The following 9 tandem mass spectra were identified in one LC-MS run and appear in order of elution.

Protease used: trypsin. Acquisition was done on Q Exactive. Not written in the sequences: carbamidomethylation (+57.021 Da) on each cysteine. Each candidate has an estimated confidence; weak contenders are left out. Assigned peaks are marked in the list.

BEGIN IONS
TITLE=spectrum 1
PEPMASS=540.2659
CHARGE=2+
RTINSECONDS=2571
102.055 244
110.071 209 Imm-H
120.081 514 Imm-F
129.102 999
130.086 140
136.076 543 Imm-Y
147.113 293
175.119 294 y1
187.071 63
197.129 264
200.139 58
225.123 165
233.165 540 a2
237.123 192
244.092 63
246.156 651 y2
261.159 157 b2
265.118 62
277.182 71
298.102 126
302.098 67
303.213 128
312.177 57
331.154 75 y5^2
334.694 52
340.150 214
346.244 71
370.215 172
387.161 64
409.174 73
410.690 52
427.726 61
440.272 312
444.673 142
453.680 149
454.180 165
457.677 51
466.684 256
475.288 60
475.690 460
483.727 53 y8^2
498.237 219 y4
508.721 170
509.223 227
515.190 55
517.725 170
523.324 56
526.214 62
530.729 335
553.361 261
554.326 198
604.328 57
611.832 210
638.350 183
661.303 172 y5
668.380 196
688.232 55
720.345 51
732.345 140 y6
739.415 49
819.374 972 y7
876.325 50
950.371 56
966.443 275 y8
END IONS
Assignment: IFSAYHDAR - 99%
PTMs: none

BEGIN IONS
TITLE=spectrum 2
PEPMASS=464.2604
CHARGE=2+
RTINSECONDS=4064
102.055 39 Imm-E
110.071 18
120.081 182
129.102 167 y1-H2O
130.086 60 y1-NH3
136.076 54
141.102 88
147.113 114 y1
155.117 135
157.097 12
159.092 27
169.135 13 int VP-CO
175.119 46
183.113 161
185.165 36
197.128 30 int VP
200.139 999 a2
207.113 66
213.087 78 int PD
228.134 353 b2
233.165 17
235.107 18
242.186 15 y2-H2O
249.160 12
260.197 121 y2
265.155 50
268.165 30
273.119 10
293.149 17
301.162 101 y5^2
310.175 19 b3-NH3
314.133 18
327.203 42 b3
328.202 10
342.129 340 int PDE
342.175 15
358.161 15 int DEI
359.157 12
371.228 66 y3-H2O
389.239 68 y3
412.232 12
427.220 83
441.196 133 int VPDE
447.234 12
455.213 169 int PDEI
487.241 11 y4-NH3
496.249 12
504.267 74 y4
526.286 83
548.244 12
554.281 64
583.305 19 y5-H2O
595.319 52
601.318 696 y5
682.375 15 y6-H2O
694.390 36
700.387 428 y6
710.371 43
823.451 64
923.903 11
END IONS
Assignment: NIVPDEIK - 99%
PTMs: none

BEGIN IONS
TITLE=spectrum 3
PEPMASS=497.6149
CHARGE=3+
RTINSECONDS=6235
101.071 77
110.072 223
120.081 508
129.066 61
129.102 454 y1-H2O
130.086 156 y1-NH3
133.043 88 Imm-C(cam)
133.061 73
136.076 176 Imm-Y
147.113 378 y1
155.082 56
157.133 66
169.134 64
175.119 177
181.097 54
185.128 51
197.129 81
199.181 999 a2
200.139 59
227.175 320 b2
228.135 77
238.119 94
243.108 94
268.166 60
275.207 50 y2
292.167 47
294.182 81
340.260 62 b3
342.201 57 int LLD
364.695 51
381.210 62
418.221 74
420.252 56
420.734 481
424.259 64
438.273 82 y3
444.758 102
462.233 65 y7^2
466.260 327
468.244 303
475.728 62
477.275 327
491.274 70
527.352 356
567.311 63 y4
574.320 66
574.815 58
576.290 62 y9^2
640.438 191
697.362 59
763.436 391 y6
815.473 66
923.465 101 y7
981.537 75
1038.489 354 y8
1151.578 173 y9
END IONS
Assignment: IILLDCPVEYKK - 99%
PTMs: only the fixed ones

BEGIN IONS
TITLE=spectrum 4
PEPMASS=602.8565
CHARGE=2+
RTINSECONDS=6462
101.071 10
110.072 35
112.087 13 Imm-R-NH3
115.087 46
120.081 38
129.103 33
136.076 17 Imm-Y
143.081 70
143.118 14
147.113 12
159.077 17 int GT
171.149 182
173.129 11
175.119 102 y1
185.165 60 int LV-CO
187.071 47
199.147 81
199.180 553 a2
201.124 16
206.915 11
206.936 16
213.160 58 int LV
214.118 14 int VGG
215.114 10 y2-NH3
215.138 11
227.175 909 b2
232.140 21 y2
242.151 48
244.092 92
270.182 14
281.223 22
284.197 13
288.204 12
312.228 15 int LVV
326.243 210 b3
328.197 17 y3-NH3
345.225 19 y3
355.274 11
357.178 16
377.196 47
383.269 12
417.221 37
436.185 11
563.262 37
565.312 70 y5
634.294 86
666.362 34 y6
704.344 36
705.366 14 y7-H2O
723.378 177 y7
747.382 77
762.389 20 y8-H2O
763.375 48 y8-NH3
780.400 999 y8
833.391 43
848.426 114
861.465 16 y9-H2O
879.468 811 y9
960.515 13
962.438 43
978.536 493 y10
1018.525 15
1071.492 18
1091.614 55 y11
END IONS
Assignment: ILVVGGTGYIGR - 99%
PTMs: none

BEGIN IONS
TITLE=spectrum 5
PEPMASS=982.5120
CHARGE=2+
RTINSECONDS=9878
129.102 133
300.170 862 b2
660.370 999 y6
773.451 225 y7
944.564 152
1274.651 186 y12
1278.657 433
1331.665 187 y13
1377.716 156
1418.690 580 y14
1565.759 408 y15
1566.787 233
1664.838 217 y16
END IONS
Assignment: IWVFSGDTDAVLPVTSTR - 90%
PTMs: none

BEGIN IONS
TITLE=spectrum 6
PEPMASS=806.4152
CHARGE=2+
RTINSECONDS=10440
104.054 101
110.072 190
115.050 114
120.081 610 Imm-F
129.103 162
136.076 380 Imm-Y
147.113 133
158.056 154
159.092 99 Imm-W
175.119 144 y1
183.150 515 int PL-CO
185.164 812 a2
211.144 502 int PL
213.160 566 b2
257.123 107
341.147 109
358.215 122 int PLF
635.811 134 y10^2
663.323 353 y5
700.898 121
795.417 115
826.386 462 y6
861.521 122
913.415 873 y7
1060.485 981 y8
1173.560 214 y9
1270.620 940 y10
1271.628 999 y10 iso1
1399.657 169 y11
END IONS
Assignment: VLEPLFSYWNSTR - 99%
PTMs: none

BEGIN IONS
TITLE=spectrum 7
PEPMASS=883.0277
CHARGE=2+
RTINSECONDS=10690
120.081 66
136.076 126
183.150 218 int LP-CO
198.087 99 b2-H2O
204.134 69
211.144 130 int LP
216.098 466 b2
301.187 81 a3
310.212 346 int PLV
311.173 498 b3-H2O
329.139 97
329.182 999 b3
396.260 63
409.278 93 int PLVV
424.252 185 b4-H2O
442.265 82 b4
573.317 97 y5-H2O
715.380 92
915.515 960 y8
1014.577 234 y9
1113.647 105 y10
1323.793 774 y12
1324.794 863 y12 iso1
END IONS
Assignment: QSLLPLVVPINTETLK - 90%
PTMs: none

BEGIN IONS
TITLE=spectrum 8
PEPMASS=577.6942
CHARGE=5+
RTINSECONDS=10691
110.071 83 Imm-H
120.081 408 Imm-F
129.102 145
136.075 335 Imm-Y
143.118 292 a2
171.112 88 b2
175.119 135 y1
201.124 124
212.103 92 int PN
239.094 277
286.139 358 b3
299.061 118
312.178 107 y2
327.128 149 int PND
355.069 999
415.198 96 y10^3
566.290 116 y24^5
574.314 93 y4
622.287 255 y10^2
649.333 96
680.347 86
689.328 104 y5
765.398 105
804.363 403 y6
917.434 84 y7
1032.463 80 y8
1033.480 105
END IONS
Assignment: GLDIPHVAHVINFDLPNDIDDYVHR - 90%
PTMs: none

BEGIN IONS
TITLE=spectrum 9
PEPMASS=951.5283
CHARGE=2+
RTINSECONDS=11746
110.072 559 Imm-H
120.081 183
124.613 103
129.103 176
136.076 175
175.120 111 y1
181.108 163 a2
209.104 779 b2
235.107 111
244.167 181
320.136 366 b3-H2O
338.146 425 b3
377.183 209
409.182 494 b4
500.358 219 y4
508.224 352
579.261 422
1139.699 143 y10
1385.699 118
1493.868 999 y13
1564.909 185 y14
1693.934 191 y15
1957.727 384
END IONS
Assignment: HAEAPQEALQVLDIVLR - 90%
PTMs: none